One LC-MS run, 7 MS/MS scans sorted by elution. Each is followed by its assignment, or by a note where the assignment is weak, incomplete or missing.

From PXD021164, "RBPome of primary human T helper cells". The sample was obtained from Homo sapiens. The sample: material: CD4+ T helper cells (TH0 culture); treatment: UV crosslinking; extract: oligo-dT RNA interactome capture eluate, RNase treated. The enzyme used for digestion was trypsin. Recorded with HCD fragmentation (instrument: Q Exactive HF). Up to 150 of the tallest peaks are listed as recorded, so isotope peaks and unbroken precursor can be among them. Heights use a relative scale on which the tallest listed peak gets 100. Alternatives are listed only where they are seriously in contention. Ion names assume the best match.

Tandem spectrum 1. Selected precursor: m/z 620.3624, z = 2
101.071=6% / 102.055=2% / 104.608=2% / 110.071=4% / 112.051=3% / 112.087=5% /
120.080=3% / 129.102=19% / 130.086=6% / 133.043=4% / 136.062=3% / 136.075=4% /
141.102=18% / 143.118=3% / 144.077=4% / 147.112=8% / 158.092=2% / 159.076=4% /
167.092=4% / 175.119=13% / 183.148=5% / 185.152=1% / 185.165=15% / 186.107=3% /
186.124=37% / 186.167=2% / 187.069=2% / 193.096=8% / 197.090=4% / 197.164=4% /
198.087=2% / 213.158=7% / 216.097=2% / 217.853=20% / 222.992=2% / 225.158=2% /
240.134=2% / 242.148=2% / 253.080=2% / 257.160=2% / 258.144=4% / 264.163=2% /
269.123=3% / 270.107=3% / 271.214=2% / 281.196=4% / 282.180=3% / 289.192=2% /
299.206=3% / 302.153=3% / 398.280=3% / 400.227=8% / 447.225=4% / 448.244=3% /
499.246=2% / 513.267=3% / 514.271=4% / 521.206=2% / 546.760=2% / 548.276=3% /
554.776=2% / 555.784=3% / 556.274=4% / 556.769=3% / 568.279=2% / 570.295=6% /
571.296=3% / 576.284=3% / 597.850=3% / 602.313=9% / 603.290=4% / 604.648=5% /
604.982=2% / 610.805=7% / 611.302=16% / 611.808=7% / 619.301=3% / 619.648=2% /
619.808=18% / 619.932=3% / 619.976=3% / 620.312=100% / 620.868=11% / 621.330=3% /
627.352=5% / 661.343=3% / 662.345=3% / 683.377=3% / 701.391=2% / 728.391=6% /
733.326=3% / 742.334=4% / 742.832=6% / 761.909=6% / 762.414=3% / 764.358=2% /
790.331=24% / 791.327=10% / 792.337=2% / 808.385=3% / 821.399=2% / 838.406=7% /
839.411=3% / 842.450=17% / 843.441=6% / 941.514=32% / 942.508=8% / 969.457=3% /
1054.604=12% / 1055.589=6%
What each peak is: 175.119 = y1+ +R; 400.227 = y4+ +PGA; 514.271 = y5+ +N; 627.352 = y6+ +I; 728.391 = y7+ +T; 842.450 = y8+ +N; 941.514 = y9+ +V; 1054.604 = y10+ +L; 186.124 = b1+ +(+57.02)-K; 299.206 = b2+ +L; 398.280 = b3+ +V; 158.092 = y1-NH3+; 281.196 = b2-H2O+; 282.180 = b2-NH3+; 271.214 = a2+; 269.123 = internal NPG; 112.087 = imm. R-NH3
Peptide matches: {"(+57.02)-KLVNTINPGAR": "low", "K(+57.02)LVNTINPGAR": "very low"}
Same sequence; the site is what is uncertain.

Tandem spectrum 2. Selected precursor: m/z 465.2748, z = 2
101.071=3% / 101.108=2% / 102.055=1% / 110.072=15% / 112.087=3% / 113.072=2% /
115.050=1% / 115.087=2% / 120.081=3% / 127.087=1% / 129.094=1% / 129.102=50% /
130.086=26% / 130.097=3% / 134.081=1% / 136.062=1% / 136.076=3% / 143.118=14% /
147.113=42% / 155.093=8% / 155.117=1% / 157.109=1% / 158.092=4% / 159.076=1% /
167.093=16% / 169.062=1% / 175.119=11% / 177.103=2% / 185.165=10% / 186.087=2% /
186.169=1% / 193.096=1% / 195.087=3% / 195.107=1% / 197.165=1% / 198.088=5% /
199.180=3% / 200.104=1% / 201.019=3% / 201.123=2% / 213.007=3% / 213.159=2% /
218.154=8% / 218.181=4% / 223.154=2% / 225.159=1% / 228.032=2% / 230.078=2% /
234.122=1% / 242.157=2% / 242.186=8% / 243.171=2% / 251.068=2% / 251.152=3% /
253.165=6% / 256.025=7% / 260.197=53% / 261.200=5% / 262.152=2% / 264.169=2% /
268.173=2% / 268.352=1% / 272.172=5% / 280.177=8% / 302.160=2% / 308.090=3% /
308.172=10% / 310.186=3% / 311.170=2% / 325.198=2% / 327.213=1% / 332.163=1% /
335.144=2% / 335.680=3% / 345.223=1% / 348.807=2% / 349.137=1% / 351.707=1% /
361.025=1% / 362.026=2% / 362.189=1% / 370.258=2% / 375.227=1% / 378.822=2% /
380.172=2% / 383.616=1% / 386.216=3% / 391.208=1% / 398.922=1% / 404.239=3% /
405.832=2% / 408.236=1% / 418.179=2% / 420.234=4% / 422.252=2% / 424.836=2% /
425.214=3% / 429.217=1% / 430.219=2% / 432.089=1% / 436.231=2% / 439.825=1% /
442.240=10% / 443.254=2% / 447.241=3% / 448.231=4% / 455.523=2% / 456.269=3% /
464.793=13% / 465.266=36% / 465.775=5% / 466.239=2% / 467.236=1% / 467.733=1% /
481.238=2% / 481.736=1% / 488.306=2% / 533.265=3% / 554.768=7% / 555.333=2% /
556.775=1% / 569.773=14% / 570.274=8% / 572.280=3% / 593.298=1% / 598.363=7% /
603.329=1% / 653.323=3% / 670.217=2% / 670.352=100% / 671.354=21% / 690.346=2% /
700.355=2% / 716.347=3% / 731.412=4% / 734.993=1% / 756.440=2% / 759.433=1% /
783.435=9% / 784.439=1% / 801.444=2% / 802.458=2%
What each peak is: 147.113 = y1+ +K; 260.197 = y2+ +L; 375.227 = y3+ +D; 488.306 = y4+ +I; 603.329 = y5+ +D; 759.433 = y6+ +R; 327.213 = b2+ +(+57.02)-IR; 442.240 = b3+ +D; 670.352 = b5+ +ID; 335.680 = b5++; 783.435 = b6+ +L; 129.102 = y1-H2O+; 130.086 = y1-NH3+; 242.186 = y2-H2O+; 243.171 = y2-NH3+; 310.186 = b2-NH3+; 425.214 = b3-NH3+; 653.323 = b5-NH3+; 143.118 = a1+; 456.269 = prec-H2O++; 101.108 = imm. K; 112.087 = imm. R-NH3; 261.200 = y2+ 13C; 671.354 = b5+ 13C; 784.439 = b6+ 13C
Peptide matches: {"(+57.02)-IRDIDLK": "very low", "IRD(+57.02)IDLK": "very low"}
Same sequence; the site is what is uncertain.

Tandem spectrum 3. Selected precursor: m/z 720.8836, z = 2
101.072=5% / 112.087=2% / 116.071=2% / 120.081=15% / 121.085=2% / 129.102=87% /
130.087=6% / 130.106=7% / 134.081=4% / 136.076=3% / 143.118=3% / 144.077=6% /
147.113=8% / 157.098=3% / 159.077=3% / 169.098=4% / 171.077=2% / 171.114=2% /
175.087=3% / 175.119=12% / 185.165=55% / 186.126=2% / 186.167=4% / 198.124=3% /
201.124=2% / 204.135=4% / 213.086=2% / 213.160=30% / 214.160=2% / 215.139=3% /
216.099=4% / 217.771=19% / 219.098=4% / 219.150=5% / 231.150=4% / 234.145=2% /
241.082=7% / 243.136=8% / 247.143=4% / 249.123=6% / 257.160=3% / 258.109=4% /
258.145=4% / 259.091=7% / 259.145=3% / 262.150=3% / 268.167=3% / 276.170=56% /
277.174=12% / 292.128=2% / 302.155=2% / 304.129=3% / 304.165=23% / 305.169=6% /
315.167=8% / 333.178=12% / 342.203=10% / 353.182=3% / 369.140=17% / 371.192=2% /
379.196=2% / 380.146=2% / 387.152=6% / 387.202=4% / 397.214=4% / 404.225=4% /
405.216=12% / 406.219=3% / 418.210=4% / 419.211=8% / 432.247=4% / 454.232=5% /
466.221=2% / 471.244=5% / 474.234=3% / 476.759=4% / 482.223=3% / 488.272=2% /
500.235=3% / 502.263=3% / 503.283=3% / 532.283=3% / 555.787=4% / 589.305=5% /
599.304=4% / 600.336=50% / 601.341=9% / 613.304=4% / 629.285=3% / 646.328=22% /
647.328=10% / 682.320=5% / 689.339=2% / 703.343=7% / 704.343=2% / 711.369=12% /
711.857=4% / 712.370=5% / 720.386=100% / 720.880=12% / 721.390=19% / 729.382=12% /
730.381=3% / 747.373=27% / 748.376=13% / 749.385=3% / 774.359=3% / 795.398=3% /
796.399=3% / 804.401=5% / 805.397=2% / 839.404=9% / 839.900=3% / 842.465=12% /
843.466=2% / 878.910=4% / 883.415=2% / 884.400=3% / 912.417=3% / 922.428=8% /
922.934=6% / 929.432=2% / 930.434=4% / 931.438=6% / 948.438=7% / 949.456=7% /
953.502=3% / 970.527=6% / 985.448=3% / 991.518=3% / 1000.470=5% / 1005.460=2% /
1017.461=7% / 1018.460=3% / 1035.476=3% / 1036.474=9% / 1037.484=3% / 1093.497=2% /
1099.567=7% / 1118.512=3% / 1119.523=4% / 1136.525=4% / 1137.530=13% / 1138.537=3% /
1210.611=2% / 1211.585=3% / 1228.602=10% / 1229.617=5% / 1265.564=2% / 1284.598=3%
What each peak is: 147.113 = y1+ +K; 333.178 = y2+ +E(+57.02); 432.247 = y3+ +V; 503.283 = y4+ +A; 600.336 = y5+ +P; 729.382 = y6+ +E; 842.465 = y7+ +L; 970.527 = y8+ +Q; 1099.567 = y9+ +E; 1228.602 = y10+ +E; 213.160 = b2+ +VI; 342.203 = b3+ +E; 471.244 = b4+ +E; 599.304 = b5+ +Q; 129.102 = y1-H2O+; 130.087 = y1-NH3+; 315.167 = y2-H2O+; 711.369 = y6-H2O+; 953.502 = y8-NH3+; 476.759 = y8-H2O++; 1211.585 = y10-NH3+; 991.518 = b9-H2O+; 185.165 = a2+; 720.880 = prec++; 268.167 = internal PAV; 353.182 = internal EQL-H2O; 369.140 = internal EEQ-H2O; 371.192 = internal EQL; 387.152 = internal EEQ; 454.232 = internal PAVE(+57.02); 500.235 = internal IEEQ; 101.072 = imm. Q; 130.106 = y1-H2O+ 13C; 186.167 = a2+ 13C; 601.341 = y5+ 13C; 712.370 = y6-H2O+ 13C; 730.381 = y6+ 13C; 843.466 = y7+ 13C
Peptide matches: {"VIEEQLEPAVE(+57.02)K": "medium"}

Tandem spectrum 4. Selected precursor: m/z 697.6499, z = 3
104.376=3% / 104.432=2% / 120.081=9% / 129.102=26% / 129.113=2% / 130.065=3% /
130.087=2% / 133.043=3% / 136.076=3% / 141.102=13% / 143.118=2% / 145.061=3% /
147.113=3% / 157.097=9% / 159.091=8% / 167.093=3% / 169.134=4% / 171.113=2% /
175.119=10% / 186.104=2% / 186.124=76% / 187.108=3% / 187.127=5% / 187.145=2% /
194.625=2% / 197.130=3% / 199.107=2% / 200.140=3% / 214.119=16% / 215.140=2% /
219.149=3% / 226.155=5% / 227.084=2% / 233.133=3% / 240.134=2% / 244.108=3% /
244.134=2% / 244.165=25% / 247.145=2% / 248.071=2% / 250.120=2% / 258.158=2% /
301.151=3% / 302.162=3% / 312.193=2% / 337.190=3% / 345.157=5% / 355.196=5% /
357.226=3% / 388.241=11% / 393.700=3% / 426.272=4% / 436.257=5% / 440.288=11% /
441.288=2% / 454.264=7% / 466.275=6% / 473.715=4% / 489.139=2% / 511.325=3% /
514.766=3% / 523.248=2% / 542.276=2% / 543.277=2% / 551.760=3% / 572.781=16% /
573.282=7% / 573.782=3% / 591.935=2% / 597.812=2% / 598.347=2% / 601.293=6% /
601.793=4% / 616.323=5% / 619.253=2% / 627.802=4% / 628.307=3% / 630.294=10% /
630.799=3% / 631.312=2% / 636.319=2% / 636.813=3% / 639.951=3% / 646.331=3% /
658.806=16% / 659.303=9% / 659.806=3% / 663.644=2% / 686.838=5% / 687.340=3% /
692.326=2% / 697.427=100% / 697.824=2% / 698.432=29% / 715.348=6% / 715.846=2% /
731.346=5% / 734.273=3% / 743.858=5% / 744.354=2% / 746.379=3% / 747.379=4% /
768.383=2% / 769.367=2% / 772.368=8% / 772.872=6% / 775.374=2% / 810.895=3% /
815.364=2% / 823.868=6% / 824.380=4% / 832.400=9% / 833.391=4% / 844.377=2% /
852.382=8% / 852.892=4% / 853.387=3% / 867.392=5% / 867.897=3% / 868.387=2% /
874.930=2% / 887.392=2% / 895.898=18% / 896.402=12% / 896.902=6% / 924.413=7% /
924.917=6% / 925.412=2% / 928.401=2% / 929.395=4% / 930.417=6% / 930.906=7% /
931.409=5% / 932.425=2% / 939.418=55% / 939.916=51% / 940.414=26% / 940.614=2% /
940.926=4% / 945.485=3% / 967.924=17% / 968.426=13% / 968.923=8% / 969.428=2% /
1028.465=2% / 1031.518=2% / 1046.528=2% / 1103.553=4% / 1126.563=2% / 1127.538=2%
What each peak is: 175.119 = y1+ +R; 388.241 = y3+ +GR; 194.625 = y3++; 393.700 = y7++; 473.715 = y8++ +C(+57.02); 523.248 = y9++ +V; 572.781 = y10++ +V; 630.294 = y11++ +D; 686.838 = y12++ +I; 743.858 = y13++ +N; 823.868 = y14++ +C(+57.02); 867.392 = y15++ +S; 895.898 = y16++ +G; 939.418 = y17++ +S; 214.119 = b2+ +(+57.02)-GV; 301.151 = b3+ +S; 542.276 = y5-H2O+; 768.383 = y7-H2O+; 769.367 = y7-NH3+; 928.401 = y8-H2O+; 1127.538 = y10-NH3+; 815.364 = y14-NH3++; 887.392 = y16-NH3++; 930.417 = y17-H2O++; 930.906 = y17-NH3++; 186.124 = a2+; 145.061 = internal SG; 187.108 = internal VS; 248.071 = internal SC(+57.02); 129.113 = imm. R; 133.043 = imm. C(cam); 187.127 = a2+ 13C; 573.282 = y10++ 13C; 573.782 = y10++ 13C2; 630.799 = y11++ 13C; 687.340 = y12++ 13C; 744.354 = y13++ 13C; 867.897 = y15++ 13C; 896.402 = y16++ 13C; 896.902 = y16++ 13C2; 931.409 = y17-NH3++ 13C; 939.916 = y17++ 13C; 940.414 = y17++ 13C2
Peptide matches: {"(+57.02)-GVSGSC(+57.02)NIDVVC(+57.02)PEGDGRR": "medium"}

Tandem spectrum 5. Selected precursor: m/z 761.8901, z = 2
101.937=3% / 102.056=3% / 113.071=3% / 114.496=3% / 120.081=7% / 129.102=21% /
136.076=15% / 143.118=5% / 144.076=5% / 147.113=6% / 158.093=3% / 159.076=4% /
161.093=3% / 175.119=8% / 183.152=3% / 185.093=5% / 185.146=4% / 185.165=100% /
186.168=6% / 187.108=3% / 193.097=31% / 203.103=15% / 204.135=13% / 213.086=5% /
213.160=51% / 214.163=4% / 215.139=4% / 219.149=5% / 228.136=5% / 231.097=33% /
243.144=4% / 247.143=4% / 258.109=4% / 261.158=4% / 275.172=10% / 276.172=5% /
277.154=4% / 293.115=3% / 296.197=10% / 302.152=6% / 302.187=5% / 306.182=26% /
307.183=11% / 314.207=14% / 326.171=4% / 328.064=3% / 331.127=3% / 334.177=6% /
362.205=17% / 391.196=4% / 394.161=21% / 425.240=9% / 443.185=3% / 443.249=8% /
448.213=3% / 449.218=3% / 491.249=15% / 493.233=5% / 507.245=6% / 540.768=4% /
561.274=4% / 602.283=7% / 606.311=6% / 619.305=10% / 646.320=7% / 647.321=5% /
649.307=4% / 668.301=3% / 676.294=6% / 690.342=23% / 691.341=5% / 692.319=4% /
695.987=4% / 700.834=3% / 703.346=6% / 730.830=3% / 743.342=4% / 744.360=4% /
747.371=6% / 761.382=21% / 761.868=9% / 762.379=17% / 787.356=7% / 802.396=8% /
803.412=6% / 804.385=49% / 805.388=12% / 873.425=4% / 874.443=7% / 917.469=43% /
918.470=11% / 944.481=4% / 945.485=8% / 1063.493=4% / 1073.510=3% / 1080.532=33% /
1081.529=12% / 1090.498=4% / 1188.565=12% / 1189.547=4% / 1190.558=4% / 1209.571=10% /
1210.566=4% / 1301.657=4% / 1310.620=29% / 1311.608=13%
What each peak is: -
Peptide matches: no reliable match

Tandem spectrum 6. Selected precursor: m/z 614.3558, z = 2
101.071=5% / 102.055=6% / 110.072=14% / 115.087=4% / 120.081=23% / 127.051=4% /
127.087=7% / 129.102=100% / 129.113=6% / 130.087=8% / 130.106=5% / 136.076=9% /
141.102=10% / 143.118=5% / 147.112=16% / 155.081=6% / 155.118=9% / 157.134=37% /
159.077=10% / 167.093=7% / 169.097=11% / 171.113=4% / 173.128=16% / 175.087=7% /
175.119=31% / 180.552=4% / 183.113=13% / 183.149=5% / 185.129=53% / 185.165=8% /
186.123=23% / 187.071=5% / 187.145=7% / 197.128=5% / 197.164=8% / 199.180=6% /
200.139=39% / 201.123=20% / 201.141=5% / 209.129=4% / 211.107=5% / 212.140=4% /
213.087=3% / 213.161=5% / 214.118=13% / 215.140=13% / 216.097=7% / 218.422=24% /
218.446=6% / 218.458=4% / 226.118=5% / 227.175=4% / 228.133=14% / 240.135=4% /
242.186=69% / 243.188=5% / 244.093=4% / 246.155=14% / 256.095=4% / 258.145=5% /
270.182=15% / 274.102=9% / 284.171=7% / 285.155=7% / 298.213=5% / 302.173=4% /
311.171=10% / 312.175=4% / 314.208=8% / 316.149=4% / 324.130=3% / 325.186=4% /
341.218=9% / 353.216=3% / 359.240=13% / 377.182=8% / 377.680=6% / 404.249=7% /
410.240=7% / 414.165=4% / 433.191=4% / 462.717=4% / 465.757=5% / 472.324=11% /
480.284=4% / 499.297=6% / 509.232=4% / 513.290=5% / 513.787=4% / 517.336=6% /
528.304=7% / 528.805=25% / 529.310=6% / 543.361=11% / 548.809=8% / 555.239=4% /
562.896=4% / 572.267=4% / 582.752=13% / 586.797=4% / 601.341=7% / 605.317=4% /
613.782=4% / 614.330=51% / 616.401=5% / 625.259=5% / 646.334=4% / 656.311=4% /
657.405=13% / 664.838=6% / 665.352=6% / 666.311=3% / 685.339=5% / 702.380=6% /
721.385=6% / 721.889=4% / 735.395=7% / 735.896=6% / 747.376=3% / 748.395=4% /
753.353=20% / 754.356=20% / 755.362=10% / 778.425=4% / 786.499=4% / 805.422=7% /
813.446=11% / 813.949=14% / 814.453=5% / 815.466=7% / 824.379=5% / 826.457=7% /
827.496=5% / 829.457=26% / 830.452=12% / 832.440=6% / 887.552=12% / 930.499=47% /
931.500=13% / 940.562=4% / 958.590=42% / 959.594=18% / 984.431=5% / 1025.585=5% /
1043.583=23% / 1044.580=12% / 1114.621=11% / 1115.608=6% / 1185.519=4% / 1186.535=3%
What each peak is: 175.119 = y1+ +R; 246.155 = y2+ +A; 359.240 = y3+ +I; 472.324 = y4+ +L; 543.361 = y5+ +A; 657.405 = y6+ +N; 829.457 = y7+ +D(+57.02); 930.499 = y8+ +T; 465.757 = y8++; 1043.583 = y9+ +L; 1114.621 = y10+ +A; 185.129 = b2+ +IA; 298.213 = b3+ +L; 513.290 = y9-H2O++; 548.809 = y10-H2O++; 157.134 = a2+; 129.113 = imm. R; 513.787 = y9-H2O++ 13C; 931.500 = y8+ 13C; 1044.580 = y9+ 13C
Peptide matches: {"IALTD(+57.02)NALIAR": "fairly high"}

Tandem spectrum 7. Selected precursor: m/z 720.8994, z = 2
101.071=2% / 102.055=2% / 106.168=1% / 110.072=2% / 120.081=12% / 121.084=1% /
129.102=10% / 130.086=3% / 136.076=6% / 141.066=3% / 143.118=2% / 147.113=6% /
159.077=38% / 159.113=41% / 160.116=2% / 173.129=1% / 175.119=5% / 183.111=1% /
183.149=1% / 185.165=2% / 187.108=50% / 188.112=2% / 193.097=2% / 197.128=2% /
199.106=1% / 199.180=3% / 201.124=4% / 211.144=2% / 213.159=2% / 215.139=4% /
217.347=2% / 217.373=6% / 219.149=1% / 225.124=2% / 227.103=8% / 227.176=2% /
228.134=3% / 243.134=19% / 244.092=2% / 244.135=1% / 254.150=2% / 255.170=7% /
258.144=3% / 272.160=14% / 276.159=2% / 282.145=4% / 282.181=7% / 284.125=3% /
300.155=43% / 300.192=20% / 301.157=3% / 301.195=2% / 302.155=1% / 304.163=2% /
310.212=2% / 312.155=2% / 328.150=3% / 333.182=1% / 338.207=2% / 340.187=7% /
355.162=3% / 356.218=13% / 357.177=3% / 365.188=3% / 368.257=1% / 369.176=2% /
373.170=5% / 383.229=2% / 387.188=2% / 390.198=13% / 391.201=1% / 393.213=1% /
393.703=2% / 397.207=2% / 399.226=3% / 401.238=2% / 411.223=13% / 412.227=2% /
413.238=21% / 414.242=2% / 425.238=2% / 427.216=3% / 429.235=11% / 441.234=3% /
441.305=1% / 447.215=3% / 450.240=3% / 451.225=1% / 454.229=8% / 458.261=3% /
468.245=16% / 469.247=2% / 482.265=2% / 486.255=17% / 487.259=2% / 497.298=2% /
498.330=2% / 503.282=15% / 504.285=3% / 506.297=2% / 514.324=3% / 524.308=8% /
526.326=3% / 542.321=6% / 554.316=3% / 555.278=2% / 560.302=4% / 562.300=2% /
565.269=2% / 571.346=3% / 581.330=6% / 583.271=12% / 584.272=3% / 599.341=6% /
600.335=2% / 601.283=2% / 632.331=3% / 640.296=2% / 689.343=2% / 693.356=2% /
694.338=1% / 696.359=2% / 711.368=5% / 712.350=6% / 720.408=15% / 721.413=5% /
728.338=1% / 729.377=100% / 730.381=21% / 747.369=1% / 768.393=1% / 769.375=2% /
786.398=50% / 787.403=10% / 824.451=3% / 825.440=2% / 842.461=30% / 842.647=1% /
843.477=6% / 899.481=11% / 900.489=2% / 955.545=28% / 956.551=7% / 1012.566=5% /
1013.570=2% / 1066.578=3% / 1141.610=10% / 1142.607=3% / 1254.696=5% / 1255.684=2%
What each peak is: -
Peptide matches: none found